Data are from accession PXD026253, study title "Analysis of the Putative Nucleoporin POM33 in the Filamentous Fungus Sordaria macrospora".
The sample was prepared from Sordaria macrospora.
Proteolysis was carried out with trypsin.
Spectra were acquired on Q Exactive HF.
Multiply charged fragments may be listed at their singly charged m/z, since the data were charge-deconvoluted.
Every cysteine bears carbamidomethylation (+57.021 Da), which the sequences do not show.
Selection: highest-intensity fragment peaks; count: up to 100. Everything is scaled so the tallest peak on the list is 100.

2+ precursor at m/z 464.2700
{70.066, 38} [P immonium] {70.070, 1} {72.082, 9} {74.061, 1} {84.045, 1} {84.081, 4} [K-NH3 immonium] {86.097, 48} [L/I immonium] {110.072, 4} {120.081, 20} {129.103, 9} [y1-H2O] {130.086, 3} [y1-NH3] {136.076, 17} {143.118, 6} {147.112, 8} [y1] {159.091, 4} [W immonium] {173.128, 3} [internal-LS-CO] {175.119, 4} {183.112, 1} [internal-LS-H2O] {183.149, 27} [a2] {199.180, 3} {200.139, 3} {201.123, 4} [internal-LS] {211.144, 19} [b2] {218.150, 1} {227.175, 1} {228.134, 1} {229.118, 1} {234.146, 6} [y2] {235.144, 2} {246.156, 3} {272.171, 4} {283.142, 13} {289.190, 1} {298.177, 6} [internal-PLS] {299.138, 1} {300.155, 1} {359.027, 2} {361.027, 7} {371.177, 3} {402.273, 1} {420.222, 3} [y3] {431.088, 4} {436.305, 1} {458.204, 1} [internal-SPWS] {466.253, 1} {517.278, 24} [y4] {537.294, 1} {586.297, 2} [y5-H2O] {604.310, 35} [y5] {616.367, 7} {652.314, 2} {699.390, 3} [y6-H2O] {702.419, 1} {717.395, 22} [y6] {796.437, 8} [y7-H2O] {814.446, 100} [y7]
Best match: IPLSPWSK
Probability correct: 0.99
PTMs: none | Elemental formula: C45H70N10O11 | Theoretical neutral mass: 926.5226 Da | Precursor mass error: +3.1 ppm | Share of listed intensity explained: 74% | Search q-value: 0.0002 | Measured neutral mass: 926.525 Da